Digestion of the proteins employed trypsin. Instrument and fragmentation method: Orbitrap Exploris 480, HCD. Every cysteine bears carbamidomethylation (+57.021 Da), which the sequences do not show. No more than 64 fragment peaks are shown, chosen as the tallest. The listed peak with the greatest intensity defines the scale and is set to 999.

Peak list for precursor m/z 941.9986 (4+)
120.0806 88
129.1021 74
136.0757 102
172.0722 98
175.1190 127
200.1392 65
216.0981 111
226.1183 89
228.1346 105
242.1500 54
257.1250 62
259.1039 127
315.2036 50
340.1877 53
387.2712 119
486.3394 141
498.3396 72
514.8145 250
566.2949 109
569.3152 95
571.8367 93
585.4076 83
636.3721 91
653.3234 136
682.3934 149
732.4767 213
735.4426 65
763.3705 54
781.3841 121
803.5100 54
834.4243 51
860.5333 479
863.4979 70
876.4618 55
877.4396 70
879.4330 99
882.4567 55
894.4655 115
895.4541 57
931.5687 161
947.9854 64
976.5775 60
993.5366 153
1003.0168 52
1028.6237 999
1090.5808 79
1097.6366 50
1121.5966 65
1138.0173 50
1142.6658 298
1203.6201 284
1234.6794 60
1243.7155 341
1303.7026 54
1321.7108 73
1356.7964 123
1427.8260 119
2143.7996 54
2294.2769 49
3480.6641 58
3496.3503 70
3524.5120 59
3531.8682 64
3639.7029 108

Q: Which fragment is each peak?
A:
y1 +R: 175.12
y3 +LV: 387.27
y4 +V: 486.34
y5 +V: 585.41
y6 +F: 732.48
y7 +A: 803.51
y8 +G: 860.53
y9 +A: 931.57
y10 +P: 1028.62
y10(2+): 514.81
y11 +N: 1142.67
y11(2+): 571.84
y12 +T: 1243.72
y13 +L: 1356.80
y14 +A: 1427.83
y17(2+) +LGQ: 863.50
b2 +GN: 172.07
b3 +S: 259.10
b6 +PPL: 566.29
b7 +S: 653.32
b9 +GA: 781.38
b10 +I: 894.47
b11 +V: 993.54
b12 +Q: 1121.60
b13 +L: 1234.68
b14 +S: 1321.71
b9-18: 763.37
b10-18: 876.46
b10-17: 877.44
b14-18: 1303.70
int VQ-28: 200.14
int SQ: 216.10
int PAG: 226.12
int VQ: 228.13
int QL: 242.15
int GQA: 257.13
imm. F: 120.08

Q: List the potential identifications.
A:
1) GNSPPLSGAIVQLSCAGSQTNLGQALTNPAGAFVVLVR	99%

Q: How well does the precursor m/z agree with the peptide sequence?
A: A theoretical m/z of 941.9993 puts the error at -0.7 ppm.